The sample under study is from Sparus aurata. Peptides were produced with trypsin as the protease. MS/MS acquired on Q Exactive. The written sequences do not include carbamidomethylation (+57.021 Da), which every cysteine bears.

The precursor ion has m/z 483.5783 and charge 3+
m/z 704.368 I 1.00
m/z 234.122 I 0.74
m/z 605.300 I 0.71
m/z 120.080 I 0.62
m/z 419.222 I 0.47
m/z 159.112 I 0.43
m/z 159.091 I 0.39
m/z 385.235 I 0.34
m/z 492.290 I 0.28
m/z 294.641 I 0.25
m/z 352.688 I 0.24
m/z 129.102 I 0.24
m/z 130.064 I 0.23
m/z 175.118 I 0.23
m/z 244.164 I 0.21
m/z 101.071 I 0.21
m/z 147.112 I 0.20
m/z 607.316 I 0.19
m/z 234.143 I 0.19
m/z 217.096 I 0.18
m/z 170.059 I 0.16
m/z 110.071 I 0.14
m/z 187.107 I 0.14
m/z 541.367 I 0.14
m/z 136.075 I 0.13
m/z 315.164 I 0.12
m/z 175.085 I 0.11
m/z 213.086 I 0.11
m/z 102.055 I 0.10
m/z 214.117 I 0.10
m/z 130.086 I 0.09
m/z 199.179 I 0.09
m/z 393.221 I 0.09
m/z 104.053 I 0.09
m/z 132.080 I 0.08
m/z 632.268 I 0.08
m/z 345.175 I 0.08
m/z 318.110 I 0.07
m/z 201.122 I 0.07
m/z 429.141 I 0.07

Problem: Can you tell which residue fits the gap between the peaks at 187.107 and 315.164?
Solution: The two peaks differ by 128.057; this matches glutamine (Q), residue mass 128.059.

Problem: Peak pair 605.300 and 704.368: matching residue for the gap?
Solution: A gap of 99.068 fits valine (V), residue mass 99.068.

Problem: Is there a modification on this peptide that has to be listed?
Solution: None.

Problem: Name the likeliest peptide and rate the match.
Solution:
* SVQMEGLVWGQSK: high

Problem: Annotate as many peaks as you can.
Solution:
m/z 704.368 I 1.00 y6
m/z 234.122 I 0.74 unknown
m/z 605.300 I 0.71 y5
m/z 120.080 I 0.62 unknown
m/z 419.222 I 0.47 y4
m/z 159.112 I 0.43 a2
m/z 159.091 I 0.39 imm(W)
m/z 385.235 I 0.34 unknown
m/z 492.290 I 0.28 unknown
m/z 294.641 I 0.25 y5-NH3++
m/z 352.688 I 0.24 y6++
m/z 129.102 I 0.24 y1-H2O
m/z 130.064 I 0.23 unknown
m/z 175.118 I 0.23 unknown
m/z 244.164 I 0.21 unknown
m/z 101.071 I 0.21 imm(Q)
m/z 147.112 I 0.20 y1
m/z 607.316 I 0.19 unknown
m/z 234.143 I 0.19 y2
m/z 217.096 I 0.18 unknown
m/z 170.059 I 0.16 unknown
m/z 110.071 I 0.14 unknown
m/z 187.107 I 0.14 b2
m/z 541.367 I 0.14 unknown
m/z 136.075 I 0.13 unknown
m/z 315.164 I 0.12 b3
m/z 175.085 I 0.11 unknown
m/z 213.086 I 0.11 unknown
m/z 102.055 I 0.10 imm(E)
m/z 214.117 I 0.10 unknown
m/z 130.086 I 0.09 y1-NH3
m/z 199.179 I 0.09 unknown
m/z 393.221 I 0.09 unknown
m/z 104.053 I 0.09 imm(M)
m/z 132.080 I 0.08 unknown
m/z 632.268 I 0.08 b6
m/z 345.175 I 0.08 y3-NH3
m/z 318.110 I 0.07 int. MEG
m/z 201.122 I 0.07 unknown
m/z 429.141 I 0.07 unknown

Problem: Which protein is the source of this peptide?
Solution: Elongation factor 1-beta (EEF1B2, A0A671YXD7), residues 166 to 178.

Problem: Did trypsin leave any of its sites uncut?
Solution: No.

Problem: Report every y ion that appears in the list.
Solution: y1, y2, y4, y5 and y6.

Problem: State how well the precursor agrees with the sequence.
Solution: Referenced to the computed m/z of 483.5783, the error is +0.1 ppm.